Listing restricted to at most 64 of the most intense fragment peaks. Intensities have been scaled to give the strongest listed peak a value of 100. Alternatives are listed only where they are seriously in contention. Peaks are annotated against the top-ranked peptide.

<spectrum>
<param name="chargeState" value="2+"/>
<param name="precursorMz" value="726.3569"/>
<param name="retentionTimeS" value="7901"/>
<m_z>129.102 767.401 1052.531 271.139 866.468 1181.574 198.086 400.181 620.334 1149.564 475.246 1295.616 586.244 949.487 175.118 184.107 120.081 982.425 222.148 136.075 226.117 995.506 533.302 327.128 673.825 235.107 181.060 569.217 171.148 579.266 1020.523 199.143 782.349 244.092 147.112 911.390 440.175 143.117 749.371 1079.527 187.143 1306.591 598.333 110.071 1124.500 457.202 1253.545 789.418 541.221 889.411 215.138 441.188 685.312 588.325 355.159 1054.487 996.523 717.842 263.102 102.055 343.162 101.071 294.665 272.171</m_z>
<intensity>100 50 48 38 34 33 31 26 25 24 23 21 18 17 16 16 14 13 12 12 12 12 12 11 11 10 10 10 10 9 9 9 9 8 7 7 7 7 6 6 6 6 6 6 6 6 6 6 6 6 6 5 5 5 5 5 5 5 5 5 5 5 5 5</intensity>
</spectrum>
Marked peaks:
175.118,y1 +R
533.302,y5
620.334,y6 +S
767.401,y7 +F
866.468,y8 +V
995.506,y9 +E
1052.531,y10 +G
1181.574,y11 +E
1295.616,y12 +N
271.139,b2 +[Carbamidomethyl]-VN
400.181,b3 +E
457.202,b4 +G
586.244,b5 +E
685.312,b6 +V
440.175,b4-NH3
569.217,b5-NH3
129.102,a1
717.842,parent-NH3++
187.143,internal IT-CO
215.138,internal IT
235.107,internal FS
244.092,internal NE
102.055,imm(E)
120.081,imm(F)
ID: [Carbamidomethyl]-VNEGEVFSGSITR, probable, 85% or something unlisted, outside chance, 15%
Chemical formula: C61H98N18O23
Calculated mass: 1450.7052 Da
Error: -4.1 ppm
Backbone bonds with an ion: 9 of 12
Measured neutral mass: 1450.699 Da

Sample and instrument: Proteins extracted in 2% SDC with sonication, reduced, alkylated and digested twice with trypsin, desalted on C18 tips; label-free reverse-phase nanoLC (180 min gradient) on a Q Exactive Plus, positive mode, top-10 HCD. The sample: organism: Synechococcus; treatment: cyanophage infection. Digested with trypsin. Fragmentation technique: HCD.